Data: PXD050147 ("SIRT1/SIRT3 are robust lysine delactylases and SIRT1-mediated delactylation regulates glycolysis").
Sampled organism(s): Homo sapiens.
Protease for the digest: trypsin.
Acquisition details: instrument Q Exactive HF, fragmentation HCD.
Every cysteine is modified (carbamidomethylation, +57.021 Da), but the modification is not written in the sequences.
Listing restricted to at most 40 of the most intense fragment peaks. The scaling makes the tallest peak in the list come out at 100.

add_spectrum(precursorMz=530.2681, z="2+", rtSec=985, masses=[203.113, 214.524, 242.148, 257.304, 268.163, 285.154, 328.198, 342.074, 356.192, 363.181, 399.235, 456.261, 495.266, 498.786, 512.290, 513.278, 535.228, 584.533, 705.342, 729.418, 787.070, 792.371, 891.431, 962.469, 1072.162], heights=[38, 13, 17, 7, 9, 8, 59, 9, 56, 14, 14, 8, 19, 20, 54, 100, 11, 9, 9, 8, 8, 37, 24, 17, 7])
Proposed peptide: PAVSK[+42.0106]GDGMR - confident
Molecular formula: C43H74N14O15S; Calculated monoisotopic mass: 1058.5179 Da; Error: +3.6 ppm; Share of listed intensity explained: 21%; Precursor neutral mass: 1058.522 Da; Order taken from the database: G6-D7, G8-R10
Peak annotations: 363.181 y_3 | 535.228 y_5 | 705.342 y_6 | 792.371 y_7 | 891.431 y_8 | 962.469 y_9 | 268.163 b_3